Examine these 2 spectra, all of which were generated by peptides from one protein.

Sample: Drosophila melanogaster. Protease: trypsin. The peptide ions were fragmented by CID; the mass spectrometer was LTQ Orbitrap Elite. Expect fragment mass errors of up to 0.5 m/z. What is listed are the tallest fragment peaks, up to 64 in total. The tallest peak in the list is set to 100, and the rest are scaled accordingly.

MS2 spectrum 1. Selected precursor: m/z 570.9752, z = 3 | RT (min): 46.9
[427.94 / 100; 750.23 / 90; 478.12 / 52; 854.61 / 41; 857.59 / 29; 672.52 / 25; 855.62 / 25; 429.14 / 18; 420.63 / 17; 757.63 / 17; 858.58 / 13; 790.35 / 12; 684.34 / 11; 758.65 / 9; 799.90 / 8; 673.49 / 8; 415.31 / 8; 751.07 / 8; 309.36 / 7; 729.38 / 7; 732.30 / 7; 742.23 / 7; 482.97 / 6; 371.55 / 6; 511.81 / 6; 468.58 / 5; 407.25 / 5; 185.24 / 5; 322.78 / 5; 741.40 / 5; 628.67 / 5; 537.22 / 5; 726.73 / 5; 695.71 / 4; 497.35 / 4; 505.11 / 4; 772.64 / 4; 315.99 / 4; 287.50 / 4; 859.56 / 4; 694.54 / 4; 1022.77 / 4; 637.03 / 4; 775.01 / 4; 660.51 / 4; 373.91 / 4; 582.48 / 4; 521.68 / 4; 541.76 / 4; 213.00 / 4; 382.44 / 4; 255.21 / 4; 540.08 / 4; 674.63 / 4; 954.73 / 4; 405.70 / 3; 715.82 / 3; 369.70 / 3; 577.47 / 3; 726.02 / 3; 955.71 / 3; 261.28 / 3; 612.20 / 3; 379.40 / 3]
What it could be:
  GSHPPPVGQPPDVVSLK	0.99
Fragment annotation: b9-H2O++ at 420.63 | y8++ at 427.94 | b10++ at 478.12 | y6+ at 660.51 | b7+ at 672.52 | b7+ isotope at 673.49 | y7+ at 757.63 | y7+ isotope at 758.65 | y8+ at 854.61 | y8+ isotope at 855.62 | b9+ at 857.59 | b9+ isotope at 858.58 | b10+ at 954.73

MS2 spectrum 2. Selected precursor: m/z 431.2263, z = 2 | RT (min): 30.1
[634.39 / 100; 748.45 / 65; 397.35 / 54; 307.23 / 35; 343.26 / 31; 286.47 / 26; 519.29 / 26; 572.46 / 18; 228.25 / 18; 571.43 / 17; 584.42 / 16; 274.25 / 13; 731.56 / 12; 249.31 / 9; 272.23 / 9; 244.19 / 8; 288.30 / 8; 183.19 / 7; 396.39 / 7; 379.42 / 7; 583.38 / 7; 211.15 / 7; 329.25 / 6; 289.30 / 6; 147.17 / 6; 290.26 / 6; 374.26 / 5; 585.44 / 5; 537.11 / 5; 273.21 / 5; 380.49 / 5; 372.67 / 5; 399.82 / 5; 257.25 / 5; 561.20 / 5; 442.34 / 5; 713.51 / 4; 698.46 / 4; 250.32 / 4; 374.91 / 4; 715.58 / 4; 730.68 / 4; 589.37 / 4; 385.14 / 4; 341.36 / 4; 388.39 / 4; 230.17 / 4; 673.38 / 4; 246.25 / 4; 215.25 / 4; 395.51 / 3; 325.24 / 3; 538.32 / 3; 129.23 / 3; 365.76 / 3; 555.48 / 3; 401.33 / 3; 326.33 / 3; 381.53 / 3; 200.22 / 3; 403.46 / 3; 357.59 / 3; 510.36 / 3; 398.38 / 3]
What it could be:
  INDVIC(cam)K	0.99
Fragment annotation: y1+ at 147.17 | a2+ at 200.22 | b2-NH3+ at 211.15 | b2+ at 228.25 | y2+ at 307.23 | b3-H2O+ at 325.24 | b3+ at 343.26 | b4+ at 442.34 | y4+ at 519.29 | b5+ at 555.48 | y5+ at 634.39 | b6-NH3+ at 698.46 | y6+ at 748.45

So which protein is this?
Discs large 5, isoform A (Dlg5, Q9VKG8).